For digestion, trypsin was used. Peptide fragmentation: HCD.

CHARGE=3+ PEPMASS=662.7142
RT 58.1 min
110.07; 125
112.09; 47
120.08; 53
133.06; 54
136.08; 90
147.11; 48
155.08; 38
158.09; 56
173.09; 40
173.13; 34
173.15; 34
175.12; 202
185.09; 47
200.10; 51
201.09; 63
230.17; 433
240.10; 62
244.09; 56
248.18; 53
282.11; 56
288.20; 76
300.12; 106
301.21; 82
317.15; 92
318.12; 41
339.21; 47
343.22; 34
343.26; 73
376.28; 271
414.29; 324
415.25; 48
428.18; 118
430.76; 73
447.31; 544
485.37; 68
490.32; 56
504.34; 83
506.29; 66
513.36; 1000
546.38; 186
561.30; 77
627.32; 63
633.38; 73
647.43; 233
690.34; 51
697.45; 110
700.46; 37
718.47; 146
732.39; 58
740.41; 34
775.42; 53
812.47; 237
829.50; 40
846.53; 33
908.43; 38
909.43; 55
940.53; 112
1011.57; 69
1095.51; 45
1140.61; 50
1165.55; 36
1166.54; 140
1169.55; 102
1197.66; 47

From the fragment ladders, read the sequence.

Precursor m/z = 662.7142, charge = 3+, neutral mass = 1985.121 Da.

The y-ion series, read from the C-terminus, with a start of 19.018 (water plus a proton):
y1 376.28: +357.26 = K(+229.16)
y2 447.31: +71.03 = A
y3 546.38: +99.07 = V
y4 647.43: +101.05 = T
y5 718.47: +71.04 = A
y6 846.53: +128.06 = Q
What remains between the final y ion and the whole peptide (MH+)? 1139.60 = residues left unassigned

b ladder from the N-terminus, baseline proton = 1.007:
b1 301.21: +300.20 = A with the terminal +229.16
b2 414.29: +113.08 = L/I
b3 513.36: +99.07 = V
b5 697.45: +184.09 = possibly P + S
b6 812.47: +115.02 = D
b7 940.53: +128.06 = Q
b8 1011.57: +71.04 = A
b9 1140.61: +129.04 = E

Putting the steps together: [TMT6plex]-ALV<gap 184.09>DQAEQATVAK[TMT6plex]. This is not a full sequence. L stands for leucine or isoleucine, which have the same mass.

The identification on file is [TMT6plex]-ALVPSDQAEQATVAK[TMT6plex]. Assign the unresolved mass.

184.09 Da is PS, whose residues add up to 184.085.
Calculated mass 1985.120 Da; observed 1985.121 Da.

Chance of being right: 99%
Peaks accounted for: 155.08 -> int(AT-H2O) | 173.09 -> int(AT) | 185.09 -> int(PS) | 200.10 -> int(QA) | 201.09 -> int(AE) | 230.17 -> tag ion | 244.09 -> int(DQ) | 282.11 -> int(PSD-H2O) | 300.12 -> int(PSD) | 301.21 -> b1 | 376.28 -> y1 | 414.29 -> b2 | 415.25 -> y6-NH3++ | 428.18 -> int(PSDQ) | 447.31 -> y2 | 485.37 -> a3 | 513.36 -> b3 | 546.38 -> y3 | 647.43 -> y4 | 697.45 -> b5 | 700.46 -> y5-H2O | 718.47 -> y5 | 812.47 -> b6 | 829.50 -> y6-NH3 | 846.53 -> y6 | 940.53 -> b7 | 1011.57 -> b8 | 1140.61 -> b9